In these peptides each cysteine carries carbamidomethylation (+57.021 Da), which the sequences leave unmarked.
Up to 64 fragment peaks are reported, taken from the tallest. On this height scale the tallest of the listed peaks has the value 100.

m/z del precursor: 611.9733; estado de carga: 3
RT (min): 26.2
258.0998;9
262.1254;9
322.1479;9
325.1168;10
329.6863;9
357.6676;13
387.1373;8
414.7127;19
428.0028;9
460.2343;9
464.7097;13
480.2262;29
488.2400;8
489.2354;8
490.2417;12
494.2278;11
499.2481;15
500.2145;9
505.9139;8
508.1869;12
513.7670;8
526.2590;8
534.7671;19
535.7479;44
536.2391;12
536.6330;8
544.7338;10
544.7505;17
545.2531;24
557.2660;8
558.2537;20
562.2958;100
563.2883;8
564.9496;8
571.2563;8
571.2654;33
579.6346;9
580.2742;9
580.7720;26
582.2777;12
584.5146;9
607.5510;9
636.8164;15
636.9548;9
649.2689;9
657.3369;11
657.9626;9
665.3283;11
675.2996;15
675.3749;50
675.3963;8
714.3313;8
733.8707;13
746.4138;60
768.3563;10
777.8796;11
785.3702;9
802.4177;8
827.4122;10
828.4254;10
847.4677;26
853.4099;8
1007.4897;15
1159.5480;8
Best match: AAHAHPELCTAIGTQTR [0.99]
Modified residues: only the fixed ones | Monoisotopic mass: 1832.8952 Da | Mass error: +1.6 ppm | Matched intensity: 49% | Bond coverage: 9 of 16 | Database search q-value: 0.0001 | From protein: Inositol 2-dehydrogenase/D-chiro-inositol 3-dehydrogenase (NEF87_002885, A0ABY6HSV7) | Protein's organism: Candidatus Lokiarchaeum | Precursor neutral mass: 1832.898 Da
Peak identities: y5 at 562.2958; y6 at 675.3749; y7 at 746.4138; y8 at 847.4677; y9 at 1007.4897; y14^2 at 777.8796; b5 at 488.2400; b7 at 714.3313; b7^2 at 357.6676; b8 at 827.4122; b9^2 at 494.2278; b10^2 at 544.7505; b11 at 1159.5480; b11^2 at 580.2742; b12^2 at 636.8164; b13^2 at 665.3283; y13-17^2 at 733.8707; b3-18 at 262.1254; b10-18^2 at 535.7479; b11-18^2 at 571.2654; int(PELC) at 500.2145

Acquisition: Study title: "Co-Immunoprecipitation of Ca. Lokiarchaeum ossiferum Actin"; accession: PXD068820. Organism(s): Candidatus Lokiarchaeum ossiferum. Experimental condition: material: formaldehyde-crosslinked cell lysate; treatment: anti-Lokiactin antibody pull-down; extract: immunoprecipitation, on-bead digest. Digested with trypsin. The mass spectrometer used for acquisition was timsTOF HT.